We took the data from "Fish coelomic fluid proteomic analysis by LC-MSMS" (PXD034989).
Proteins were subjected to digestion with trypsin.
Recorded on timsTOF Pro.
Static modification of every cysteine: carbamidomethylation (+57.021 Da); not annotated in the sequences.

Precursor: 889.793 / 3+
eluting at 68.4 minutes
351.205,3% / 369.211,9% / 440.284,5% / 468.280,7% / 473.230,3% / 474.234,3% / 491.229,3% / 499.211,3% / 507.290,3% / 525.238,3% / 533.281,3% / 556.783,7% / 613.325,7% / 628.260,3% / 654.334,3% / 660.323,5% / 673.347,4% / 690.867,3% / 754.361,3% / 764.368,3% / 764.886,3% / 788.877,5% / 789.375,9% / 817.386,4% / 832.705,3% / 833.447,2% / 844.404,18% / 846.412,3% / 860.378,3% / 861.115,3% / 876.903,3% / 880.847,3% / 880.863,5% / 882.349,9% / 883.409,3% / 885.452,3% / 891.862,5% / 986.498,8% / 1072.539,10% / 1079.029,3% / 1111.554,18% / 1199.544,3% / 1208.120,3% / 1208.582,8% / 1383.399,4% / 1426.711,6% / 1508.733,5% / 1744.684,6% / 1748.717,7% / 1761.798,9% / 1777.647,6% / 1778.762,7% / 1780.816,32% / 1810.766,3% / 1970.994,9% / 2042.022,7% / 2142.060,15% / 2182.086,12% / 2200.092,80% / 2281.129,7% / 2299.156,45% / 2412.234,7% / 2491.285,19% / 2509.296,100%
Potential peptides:
1) SAPLVGTATTQLTSDLPGLPHHGGPDK | 90%
Chemical formula: C116H187N33O39
Calculated mass: 2666.3664 Da
Annotation: y5+ (473.230), y8+ (844.404), y11+ (1111.554), y14+ (1426.711), y15++ (764.368), y19+ (1970.994), y20+ (2042.022), y22+ (2200.092), y23+ (2299.156), y24+ (2412.234), y25+ (2509.296), b4+ (369.211), b5+ (468.280), y22-H2O+ (2182.086), y23-H2O+ (2281.129), y25-H2O+ (2491.285), b4-H2O+ (351.205), b6-H2O+ (507.290), a5+ (440.284)